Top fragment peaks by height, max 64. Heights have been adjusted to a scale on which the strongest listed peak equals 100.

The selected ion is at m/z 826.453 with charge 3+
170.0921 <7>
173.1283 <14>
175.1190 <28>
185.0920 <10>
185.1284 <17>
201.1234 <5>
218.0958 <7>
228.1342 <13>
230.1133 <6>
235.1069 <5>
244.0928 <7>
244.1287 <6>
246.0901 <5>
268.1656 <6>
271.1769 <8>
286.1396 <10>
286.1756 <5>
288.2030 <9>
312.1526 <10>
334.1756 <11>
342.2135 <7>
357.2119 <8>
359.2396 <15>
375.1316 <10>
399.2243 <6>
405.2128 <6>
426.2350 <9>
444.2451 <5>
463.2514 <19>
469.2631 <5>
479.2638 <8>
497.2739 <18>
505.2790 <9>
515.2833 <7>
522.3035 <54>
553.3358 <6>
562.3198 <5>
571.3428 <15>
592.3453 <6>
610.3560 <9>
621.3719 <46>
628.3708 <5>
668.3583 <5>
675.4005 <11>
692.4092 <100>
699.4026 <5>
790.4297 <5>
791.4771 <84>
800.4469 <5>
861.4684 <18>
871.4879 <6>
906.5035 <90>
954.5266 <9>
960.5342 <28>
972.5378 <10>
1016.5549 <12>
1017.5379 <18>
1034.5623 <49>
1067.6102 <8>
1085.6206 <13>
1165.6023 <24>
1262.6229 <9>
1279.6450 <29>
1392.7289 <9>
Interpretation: LATTGAIKDTILNMQDVAVYALR 0.99
Modified residues: none | Chemical formula: C109H185N29O34S | Calculated monoisotopic mass: 2476.3359 Da | Protein match: Ribosome biogenesis GTPase A (ylqF, A0A0B6AJE8) | Location: 190-212 | Taxon: Priestia megaterium | Measured neutral mass: 2476.337 Da
Marked peaks:
170.0921 <7> [unassigned]
173.1283 <14> [unassigned]
175.1190 <28> [y1]
185.0920 <10> [unassigned]
185.1284 <17> [b2]
201.1234 <5> [unassigned]
218.0958 <7> [internal-NM-CO]
228.1342 <13> [internal-LN]
230.1133 <6> [internal-TGA]
235.1069 <5> [internal-YA]
244.0928 <7> [internal-QD]
244.1287 <6> [internal-KD]
246.0901 <5> [internal-NM]
268.1656 <6> [b3-H2O]
271.1769 <8> [y2-NH3]
286.1396 <10> [internal-DVA]
286.1756 <5> [b3]
288.2030 <9> [y2]
312.1526 <10> [unassigned]
334.1756 <11> [internal-AVY]
342.2135 <7> [y3-NH3]
357.2119 <8> [internal-IKD]
359.2396 <15> [y3]
375.1316 <10> [internal-MQD]
399.2243 <6> [unassigned]
405.2128 <6> [internal-AVYA]
426.2350 <9> [b5-H2O]
444.2451 <5> [b5]
463.2514 <19> [unassigned]
469.2631 <5> [unassigned]
479.2638 <8> [unassigned]
497.2739 <18> [b6-H2O]
505.2790 <9> [y4-NH3]
515.2833 <7> [b6]
522.3035 <54> [y4]
553.3358 <6> [unassigned]
562.3198 <5> [unassigned]
571.3428 <15> [unassigned]
592.3453 <6> [unassigned]
610.3560 <9> [b7-H2O]
621.3719 <46> [y5]
628.3708 <5> [b7]
668.3583 <5> [unassigned]
675.4005 <11> [unassigned]
692.4092 <100> [y6]
699.4026 <5> [unassigned]
790.4297 <5> [unassigned]
791.4771 <84> [y7]
800.4469 <5> [unassigned]
861.4684 <18> [unassigned]
871.4879 <6> [b9]
906.5035 <90> [y8]
954.5266 <9> [b10-H2O]
960.5342 <28> [unassigned]
972.5378 <10> [b10]
1016.5549 <12> [y9-H2O]
1017.5379 <18> [unassigned]
1034.5623 <49> [y9]
1067.6102 <8> [b11-H2O]
1085.6206 <13> [b11]
1165.6023 <24> [y10]
1262.6229 <9> [y11-NH3]
1279.6450 <29> [y11]
1392.7289 <9> [y12]
Probable co-eluting peptide: SLYDNVVADLVSQTK, 2+, precursor 826.43. Ions: 201.1234 is b2 | 463.2514 is y4 | 562.3198 is y5 | 675.4005 is y6 | 790.4297 is y7 | 861.4684 is y8 | 960.5342 is y9

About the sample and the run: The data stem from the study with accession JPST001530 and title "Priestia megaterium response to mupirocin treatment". In terms of species, the sample is from Priestia megaterium NBRC 15308 = ATCC 14581. Sample conditions: strain: NBRC 15308 (ATCC 14581). Proteins were subjected to digestion with trypsin. Acquisition was done on Q Exactive.